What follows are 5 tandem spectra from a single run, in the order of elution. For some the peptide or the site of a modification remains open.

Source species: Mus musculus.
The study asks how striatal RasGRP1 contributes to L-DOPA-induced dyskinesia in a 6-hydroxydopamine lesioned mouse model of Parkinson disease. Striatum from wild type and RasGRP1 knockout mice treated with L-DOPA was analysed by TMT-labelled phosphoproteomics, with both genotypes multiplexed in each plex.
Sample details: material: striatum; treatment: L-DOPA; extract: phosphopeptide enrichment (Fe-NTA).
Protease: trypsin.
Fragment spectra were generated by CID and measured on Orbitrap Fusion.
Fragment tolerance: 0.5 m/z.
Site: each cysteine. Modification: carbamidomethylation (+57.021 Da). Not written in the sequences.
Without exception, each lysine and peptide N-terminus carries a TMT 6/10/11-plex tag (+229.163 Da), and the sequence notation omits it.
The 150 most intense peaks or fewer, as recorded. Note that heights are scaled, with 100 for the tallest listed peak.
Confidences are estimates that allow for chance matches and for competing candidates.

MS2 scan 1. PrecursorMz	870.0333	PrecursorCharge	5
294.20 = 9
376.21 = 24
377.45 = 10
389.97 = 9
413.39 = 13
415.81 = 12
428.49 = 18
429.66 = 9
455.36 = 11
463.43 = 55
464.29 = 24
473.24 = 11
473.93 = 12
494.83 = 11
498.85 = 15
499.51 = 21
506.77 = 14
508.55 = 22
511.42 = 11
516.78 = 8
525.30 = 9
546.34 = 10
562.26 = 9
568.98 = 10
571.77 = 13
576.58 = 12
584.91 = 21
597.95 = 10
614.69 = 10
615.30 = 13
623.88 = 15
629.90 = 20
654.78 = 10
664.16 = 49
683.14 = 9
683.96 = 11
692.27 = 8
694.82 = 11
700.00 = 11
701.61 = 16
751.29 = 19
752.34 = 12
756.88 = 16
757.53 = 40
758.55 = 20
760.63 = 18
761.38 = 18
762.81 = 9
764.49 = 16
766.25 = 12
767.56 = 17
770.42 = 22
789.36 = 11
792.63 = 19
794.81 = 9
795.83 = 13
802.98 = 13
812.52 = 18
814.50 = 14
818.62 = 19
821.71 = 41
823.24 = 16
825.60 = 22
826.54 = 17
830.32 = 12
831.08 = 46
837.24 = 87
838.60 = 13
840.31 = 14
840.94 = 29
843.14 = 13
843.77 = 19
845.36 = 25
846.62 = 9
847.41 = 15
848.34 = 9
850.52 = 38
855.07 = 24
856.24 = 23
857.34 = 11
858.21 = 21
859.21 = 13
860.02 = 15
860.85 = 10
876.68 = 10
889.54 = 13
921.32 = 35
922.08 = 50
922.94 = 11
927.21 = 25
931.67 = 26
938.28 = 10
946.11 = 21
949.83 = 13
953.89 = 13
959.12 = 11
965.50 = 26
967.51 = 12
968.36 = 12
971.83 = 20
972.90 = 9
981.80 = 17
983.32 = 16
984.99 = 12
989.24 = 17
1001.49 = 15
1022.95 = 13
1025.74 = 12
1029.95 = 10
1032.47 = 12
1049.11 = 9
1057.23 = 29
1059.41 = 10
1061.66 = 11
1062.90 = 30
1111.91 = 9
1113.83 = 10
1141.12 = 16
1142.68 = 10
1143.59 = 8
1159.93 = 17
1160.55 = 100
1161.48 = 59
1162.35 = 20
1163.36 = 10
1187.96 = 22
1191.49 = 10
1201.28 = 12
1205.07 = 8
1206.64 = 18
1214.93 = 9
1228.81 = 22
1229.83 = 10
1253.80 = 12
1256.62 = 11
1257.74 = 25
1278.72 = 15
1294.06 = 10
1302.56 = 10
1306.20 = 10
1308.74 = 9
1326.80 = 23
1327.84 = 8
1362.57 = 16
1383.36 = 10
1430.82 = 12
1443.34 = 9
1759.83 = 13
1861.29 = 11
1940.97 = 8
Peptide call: ALDEVTSSQPPPPPPPPPPTQEAQETTPS[+79.9663]LDEELSK with an M+1 precursor
Probability: 0.60
Other candidates: ALDEVTSSQPPPPPPPPPPTQEAQETT[+79.9663]PSLDEELSK with an M+1 precursor - 0.15
Positional isomers that this scan does not fully resolve.
Peak labels under the best match:
y_1 376.21
y_2 463.43
y_2 iso1 464.29
b_3-H2O 511.42
y_3 576.58
y_9++ 664.16
b_5 757.53
b_5 iso1 758.55
precursor-H3PO4^5 850.52
b_9-H2O 1142.68
b_9-H2O iso1 1143.59
b_9 1160.55
b_9 iso1 1161.48
y_19++ or y_20-H3PO4++ 1205.07
y_9-H3PO4 1228.81
y_20++ 1253.80
b_10 1257.74
y_21++ 1302.56
y_9-H2O 1308.74
y_9 1326.80
y_9 iso1 1327.84
y_11-H3PO4 1430.82

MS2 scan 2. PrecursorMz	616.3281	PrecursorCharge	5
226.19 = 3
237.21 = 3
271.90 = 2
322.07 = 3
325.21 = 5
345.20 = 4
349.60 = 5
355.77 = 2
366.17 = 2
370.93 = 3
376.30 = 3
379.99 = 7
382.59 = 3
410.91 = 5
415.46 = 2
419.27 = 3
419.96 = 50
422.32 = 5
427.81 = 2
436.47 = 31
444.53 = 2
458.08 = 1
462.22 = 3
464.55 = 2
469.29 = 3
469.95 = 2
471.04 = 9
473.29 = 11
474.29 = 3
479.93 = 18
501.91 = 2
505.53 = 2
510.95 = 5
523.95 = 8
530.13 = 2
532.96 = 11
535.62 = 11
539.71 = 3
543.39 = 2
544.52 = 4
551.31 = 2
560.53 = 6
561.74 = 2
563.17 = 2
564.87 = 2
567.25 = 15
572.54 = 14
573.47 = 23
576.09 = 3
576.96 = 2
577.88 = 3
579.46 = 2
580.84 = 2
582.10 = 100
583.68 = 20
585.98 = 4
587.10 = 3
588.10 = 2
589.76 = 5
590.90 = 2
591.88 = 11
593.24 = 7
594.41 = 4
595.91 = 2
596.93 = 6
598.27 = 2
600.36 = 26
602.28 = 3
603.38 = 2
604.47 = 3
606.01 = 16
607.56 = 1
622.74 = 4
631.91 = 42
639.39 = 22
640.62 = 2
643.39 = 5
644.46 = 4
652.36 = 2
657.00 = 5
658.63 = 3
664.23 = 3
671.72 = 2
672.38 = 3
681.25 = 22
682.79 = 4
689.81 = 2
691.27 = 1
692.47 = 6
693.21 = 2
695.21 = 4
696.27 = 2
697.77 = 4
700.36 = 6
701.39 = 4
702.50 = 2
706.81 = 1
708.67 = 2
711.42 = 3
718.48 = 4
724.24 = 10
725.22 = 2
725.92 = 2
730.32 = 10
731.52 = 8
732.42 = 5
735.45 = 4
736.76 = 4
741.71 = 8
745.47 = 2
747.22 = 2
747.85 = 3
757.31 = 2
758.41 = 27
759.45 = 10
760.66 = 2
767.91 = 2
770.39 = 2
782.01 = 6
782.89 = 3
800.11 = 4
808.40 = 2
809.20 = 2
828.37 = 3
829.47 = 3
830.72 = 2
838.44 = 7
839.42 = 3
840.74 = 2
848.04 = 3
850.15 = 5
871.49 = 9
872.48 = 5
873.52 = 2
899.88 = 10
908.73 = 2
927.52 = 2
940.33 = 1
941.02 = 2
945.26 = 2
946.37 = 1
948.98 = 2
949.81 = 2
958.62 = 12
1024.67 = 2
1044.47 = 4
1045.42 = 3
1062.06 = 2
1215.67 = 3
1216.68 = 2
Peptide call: LTQADISEQPAMTTVVPQVPTS[+79.9663]PK with an M+1 precursor
Probability: 0.65
Other candidates: LTQADISEQPAMTTVVPQVPT[+79.9663]SPK with an M+1 precursor - 0.35
Positional isomers that this scan does not fully resolve.
Peak labels under the best match:
y_1 376.30
y_5++ 419.96
b_6++ 436.47
y_2 473.29
y_2 iso1 474.29
b_7++ 479.93
y_8-H3PO4++ 532.96
y_8++ or y_9-H3PO4++ 582.10
y_4-NH3 724.24
y_4-NH3 iso1 725.22
b_5 758.41
b_5 iso1 759.45
y_12++ 782.01
y_5 838.44
b_6 871.49
b_6 iso1 872.48
b_7 958.62
b_9 1215.67
b_9 iso1 1216.68

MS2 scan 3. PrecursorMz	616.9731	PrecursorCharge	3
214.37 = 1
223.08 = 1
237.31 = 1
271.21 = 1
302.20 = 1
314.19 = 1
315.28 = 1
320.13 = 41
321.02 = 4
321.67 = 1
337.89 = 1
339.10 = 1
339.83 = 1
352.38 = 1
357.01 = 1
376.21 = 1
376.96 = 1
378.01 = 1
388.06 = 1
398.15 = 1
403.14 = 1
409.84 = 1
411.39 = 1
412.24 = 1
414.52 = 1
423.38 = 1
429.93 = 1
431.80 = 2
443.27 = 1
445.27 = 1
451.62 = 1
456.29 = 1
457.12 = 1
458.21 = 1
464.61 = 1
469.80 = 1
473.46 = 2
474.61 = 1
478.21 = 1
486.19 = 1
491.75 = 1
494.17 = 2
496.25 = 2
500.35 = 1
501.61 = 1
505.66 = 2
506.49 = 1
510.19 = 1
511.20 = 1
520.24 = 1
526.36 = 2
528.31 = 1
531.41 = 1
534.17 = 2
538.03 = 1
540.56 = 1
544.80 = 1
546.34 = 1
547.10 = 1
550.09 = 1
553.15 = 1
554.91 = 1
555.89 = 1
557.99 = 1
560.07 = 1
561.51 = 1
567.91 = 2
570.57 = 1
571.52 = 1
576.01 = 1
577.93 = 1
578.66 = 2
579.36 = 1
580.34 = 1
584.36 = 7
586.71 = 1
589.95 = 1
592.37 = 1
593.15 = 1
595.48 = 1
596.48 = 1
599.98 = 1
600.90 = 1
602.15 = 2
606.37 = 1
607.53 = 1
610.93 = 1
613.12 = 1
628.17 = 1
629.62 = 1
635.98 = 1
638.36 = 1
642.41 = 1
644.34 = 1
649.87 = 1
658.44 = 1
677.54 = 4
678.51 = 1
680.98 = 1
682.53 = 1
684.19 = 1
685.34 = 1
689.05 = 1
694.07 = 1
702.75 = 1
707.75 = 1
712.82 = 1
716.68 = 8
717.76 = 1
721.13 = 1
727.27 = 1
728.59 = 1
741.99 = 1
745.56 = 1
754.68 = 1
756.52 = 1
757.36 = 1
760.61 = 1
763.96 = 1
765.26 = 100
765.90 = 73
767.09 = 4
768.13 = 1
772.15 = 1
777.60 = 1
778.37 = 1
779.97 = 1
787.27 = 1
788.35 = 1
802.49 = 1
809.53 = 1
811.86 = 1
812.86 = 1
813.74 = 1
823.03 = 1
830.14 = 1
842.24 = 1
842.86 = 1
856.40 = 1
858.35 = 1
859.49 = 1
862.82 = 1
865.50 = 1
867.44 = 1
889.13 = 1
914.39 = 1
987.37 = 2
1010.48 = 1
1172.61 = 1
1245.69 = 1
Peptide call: FS[+79.9663]WGAEGQKPGF
Probability: 0.65
Other candidates: -
Peak labels:
y_3 320.13
y_6++ 431.80
b_7-H3PO4++ 473.46
y_7++ 496.25
precursor-H3PO4+++ 584.36
y_4 677.54
y_4 iso1 678.51
b_9-H3PO4++ 716.68
b_9++ or b_10-H3PO4++ 765.26
b_6 987.37

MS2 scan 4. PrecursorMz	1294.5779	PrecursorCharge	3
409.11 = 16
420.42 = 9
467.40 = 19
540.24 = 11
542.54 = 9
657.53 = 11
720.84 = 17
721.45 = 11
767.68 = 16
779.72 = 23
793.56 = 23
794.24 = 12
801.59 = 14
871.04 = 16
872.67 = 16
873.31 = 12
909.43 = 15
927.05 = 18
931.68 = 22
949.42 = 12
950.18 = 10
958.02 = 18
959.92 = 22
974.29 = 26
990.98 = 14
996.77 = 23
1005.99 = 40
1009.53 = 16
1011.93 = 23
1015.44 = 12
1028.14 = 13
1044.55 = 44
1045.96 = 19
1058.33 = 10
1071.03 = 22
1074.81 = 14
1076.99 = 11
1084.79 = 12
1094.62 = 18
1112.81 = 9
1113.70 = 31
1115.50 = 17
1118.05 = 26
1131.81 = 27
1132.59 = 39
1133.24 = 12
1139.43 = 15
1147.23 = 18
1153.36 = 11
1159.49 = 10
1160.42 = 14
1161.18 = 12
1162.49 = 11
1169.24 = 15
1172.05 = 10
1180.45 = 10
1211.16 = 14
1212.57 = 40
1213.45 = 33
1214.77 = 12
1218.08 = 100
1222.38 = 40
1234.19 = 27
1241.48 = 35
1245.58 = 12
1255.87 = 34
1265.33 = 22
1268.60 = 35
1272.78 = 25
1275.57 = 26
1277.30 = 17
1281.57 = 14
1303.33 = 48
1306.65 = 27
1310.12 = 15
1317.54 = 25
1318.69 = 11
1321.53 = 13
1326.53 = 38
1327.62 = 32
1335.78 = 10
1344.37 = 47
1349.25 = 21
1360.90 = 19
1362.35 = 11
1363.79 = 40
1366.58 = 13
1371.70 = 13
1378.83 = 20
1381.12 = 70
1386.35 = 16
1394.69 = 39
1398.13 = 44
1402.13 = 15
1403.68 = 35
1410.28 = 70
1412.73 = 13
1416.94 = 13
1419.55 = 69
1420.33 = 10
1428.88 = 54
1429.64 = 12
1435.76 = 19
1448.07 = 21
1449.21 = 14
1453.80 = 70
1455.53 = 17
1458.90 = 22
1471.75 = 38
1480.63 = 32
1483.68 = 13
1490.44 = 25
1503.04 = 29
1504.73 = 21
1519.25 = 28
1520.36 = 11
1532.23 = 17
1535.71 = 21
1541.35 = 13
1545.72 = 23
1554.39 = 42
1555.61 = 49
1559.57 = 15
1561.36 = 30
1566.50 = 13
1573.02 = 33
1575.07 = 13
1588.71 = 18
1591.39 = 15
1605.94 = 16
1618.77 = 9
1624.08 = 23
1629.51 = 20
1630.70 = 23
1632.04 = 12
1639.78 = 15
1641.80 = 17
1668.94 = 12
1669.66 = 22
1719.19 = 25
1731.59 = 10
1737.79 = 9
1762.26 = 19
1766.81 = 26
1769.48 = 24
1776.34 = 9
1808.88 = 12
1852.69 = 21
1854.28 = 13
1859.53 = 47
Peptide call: LTVEEATASVSEGGGLQGISMKDS[+79.9663]DEEDEEDD with an M+1 precursor
Probability: 0.45
Other candidates: LTVEEATASVSEGGGLQGIS[+79.9663]MKDSDEEDEEDD with an M+1 precursor - 0.35
Positional isomers that this scan does not fully resolve.
Peak labels under the best match:
b_5 801.59
b_19-H2O++ 1005.99
b_8 1044.55
y_17++ 1132.59
y_9 1162.49
b_10-H2O 1212.57
b_10-H2O iso1 1213.45
y_20++ 1218.08
y_10 1277.30
b_24-H3PO4++ 1394.69
y_24++ 1419.55
y_29++ 1669.66
y_30++ 1719.19
y_13 1852.69

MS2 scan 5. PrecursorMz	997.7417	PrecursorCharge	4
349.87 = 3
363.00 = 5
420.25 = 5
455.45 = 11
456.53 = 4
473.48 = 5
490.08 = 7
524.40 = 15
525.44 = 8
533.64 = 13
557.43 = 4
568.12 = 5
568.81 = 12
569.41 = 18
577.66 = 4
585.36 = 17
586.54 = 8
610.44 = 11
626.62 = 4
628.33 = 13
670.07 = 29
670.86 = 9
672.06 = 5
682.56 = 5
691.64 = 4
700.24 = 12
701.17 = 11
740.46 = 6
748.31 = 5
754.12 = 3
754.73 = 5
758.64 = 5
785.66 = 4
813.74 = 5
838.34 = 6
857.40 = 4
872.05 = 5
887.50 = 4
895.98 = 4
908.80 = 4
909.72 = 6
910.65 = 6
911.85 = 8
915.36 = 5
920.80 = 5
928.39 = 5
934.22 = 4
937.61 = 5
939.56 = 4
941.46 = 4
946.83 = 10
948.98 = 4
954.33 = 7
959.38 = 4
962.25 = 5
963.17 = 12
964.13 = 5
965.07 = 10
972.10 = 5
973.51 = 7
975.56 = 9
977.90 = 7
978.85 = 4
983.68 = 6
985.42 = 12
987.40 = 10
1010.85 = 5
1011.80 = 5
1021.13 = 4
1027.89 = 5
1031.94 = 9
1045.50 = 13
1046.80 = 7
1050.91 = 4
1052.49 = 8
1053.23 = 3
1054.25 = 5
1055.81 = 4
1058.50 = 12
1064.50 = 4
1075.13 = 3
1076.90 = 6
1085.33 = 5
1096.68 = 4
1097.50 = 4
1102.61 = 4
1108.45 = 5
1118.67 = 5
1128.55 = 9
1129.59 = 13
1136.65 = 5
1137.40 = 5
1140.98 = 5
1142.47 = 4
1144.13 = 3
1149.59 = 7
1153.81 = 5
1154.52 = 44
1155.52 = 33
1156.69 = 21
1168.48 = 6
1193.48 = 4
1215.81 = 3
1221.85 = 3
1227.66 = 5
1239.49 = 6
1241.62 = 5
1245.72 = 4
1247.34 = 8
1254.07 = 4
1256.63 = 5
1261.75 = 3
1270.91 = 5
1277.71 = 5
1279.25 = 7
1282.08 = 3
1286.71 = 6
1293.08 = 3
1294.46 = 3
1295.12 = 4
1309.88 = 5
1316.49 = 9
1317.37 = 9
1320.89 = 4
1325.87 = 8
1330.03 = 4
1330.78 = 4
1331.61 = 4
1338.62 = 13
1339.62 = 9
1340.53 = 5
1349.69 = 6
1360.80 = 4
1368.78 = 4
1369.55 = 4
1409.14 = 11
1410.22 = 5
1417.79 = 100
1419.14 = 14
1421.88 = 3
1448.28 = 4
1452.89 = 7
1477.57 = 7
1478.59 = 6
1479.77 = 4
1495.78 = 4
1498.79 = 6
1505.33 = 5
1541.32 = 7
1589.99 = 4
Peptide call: AEPTPLASSAPPAGSLYSS[+79.9663]PVNSSAPLAEDIDPELAR with an M+1 precursor
Probability: 0.40
Other candidates: AEPTPLASSAPPAGSLYSSPVNS[+79.9663]SAPLAEDIDPELAR with an M+1 precursor - 0.15; AEPTPLASSAPPAGSLYSSPVNSS[+79.9663]APLAEDIDPELAR with an M+1 precursor - 0.15; AEPTPLASSAPPAGSLYS[+79.9663]SPVNSSAPLAEDIDPELAR with an M+1 precursor - 0.05
Positional isomers that this scan does not fully resolve.
Peak labels under the best match:
b_7++ 455.45
y_5 585.36
y_5 iso1 586.54
b_4 628.33
y_12++ 670.07
y_6 700.24
b_6 838.34
y_8 928.39
y_10 1128.55
b_10 1154.52
b_10 iso1 1155.52
y_11 1241.62
y_12 1338.62
y_12 iso1 1339.62